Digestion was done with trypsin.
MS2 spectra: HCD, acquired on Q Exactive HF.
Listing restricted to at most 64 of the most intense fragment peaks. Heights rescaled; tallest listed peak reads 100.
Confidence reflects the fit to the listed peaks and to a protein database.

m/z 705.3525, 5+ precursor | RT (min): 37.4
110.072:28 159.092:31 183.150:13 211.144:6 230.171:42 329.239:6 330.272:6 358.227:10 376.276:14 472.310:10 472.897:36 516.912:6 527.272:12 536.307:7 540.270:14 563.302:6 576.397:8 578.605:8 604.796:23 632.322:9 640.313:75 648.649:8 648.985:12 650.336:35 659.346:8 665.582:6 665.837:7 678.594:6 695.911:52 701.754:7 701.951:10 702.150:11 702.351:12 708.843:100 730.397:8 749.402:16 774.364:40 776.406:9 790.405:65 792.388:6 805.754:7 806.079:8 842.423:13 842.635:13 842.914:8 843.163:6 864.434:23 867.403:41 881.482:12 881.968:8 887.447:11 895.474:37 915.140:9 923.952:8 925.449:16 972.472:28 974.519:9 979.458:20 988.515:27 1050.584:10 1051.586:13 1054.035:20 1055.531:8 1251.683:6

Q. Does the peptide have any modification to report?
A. Yes, the peptide is modified: a TMT 6/10/11-plex tag on the N-terminus, a TMT 6/10/11-plex tag on K10, carbamidomethylation on C22 and a TMT 6/10/11-plex tag on K23.

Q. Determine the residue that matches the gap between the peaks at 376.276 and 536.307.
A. Spacing 160.031 -> cysteine (C) with carbamidomethylation, residue mass 160.031.

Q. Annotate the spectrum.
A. immonium H at 110.07; immonium W at 159.09; PI-CO internal at 183.15; PI internal at 211.14; whole tag at 230.17; y1 at 376.28; NK[TMT6plex] internal at 472.31; y9+++ at 472.90; y2 at 536.31; y6++ at 540.27; b3 at 563.30; y11+++ at 578.61; y7++ at 604.80; b4-H2O at 632.32; y8++ at 640.31; y13+++ at 648.65; y13+++ isotope at 648.99; b4 at 650.34; precursor-H2O^5 at 701.75; precursor-NH3^5 at 701.95; precursor-NH3^5 isotope at 702.15; precursor-NH3^5 2nd isotope at 702.35; y9++ at 708.84; b5 at 749.40; y10++ at 774.36; b10++ at 790.41; y15+++ at 805.75; b6 at 864.43; y11++ at 867.40; b12++ at 895.47; y12++ at 923.95; y18+++ at 925.45; y13++ at 972.47; b7 at 979.46; b13++ at 988.52; b14++ at 1054.04

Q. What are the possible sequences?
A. [TMT6plex]-EFGSVDDENK[TMT6plex]PIWMHAEEREEC[Carbamidomethyl]K[TMT6plex]
How sure: confident

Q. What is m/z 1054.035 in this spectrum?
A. The peak at m/z 1054.035 comes from b14++, that is, the first 14 residues (EFGSVDDENKPIWM), charge 2+.

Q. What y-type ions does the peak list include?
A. y1, y2, y6, y7, y8, y9, y10, y11, y12, y13, y15 and y18.